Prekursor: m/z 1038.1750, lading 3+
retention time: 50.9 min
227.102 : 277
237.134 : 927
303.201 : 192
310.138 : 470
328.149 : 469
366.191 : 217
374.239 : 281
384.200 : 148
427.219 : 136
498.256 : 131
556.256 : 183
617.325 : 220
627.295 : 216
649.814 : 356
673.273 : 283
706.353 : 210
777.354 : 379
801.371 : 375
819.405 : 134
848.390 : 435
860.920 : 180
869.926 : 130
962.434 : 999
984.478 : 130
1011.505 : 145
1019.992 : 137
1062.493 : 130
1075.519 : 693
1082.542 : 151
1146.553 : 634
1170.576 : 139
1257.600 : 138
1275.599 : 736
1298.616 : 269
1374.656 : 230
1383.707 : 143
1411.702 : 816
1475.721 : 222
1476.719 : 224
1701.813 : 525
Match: HVFC[Carbamidomethyl]EKPIATDLPETVEAINAC[Carbamidomethyl]NEAGVK 99%
Mods: carbamidomethylation on C4 and carbamidomethylation on C22; Calculated mass: 3111.5005 Da; Cleavages seen: 19 of 27; Order not shown by the fragments: H1-V2, C4-E5, P7-I8, T10-D11, P13-E14, N23-E24, G26-K28
Marked peaks: {"227.102": "int PE", "237.134": "b2", "303.201": "y3", "310.138": "int PET-H2O", "328.149": "int PET", "366.191": "b3-H2O", "374.239": "y4", "384.200": "b3", "427.219": "int TDLP", "498.256": "int PIATD", "556.256": "int PETVE", "617.325": "y6", "627.295": "int PETVEA", "649.814": "b11^2+", "673.273": "b5", "706.353": "b12^2+", "777.354": "y7", "801.371": "b6", "819.405": "b14^2+", "848.390": "y8", "860.920": "b15-H2O^2+", "869.926": "b15^2+", "962.434": "y9", "1011.505": "b8", "1075.519": "y10", "1082.542": "b9", "1146.553": "y11", "1275.599": "y12", "1298.616": "b11", "1374.656": "y13", "1383.707": "a12", "1411.702": "b12", "1475.721": "y14", "1476.719": "y14 isotope", "1701.813": "y16"}

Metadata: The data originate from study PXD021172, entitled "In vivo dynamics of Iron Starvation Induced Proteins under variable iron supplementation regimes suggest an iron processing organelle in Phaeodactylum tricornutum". Sample source (organism): Phaeodactylum tricornutum. For digestion, trypsin was used. Tandem mass spectra were obtained on Q Exactive Plus.